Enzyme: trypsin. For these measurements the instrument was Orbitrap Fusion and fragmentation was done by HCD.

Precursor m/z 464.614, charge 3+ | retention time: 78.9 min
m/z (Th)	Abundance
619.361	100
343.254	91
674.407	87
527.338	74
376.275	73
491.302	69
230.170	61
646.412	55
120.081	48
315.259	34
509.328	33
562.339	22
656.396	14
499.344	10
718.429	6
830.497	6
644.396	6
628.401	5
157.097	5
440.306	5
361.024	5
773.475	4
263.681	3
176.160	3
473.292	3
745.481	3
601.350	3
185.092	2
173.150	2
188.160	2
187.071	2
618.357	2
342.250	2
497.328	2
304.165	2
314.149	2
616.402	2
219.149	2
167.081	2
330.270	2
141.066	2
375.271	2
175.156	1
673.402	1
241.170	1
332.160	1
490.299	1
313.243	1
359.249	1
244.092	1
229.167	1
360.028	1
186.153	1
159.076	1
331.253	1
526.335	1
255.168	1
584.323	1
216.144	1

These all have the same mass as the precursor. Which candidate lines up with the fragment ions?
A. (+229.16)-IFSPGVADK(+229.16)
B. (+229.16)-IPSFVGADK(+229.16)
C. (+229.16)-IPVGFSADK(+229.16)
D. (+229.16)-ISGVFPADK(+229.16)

B - (+229.16)-IPSFVGADK(+229.16). Matching b and y ions: 7 for A, 11 for B, 6 for C and 5 for D.

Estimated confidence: 0.99
Fragment matches: {"y1 +K(+229.16)": 376.275, "y2 +D": 491.302, "y3 +A": 562.339, "y4 +G": 619.361, "y5 +V": 718.429, "b1 +(+229.16)-I": 343.254, "b2 +P": 440.306, "b3 +S": 527.338, "b4 +F": 674.407, "b5 +V": 773.475, "b6 +G": 830.497, "y1-NH3": 359.249, "y2-H2O": 473.292, "y4-H2O": 601.350, "b3-H2O": 509.328, "b4-H2O": 656.396, "a1": 315.259, "a3": 499.344, "a4": 646.412, "a5": 745.481, "int(VG)": 157.097, "int(AD-CO)": 159.076, "int(PS-H2O)": 167.081, "int(PS)": 185.092, "int(AD)": 187.071, "int(GAD)": 244.092, "int(FVG)": 304.165, "int(PSF-H2O)": 314.149, "int(PSF)": 332.160, "imm. F": 120.081, "whole tag": 230.170}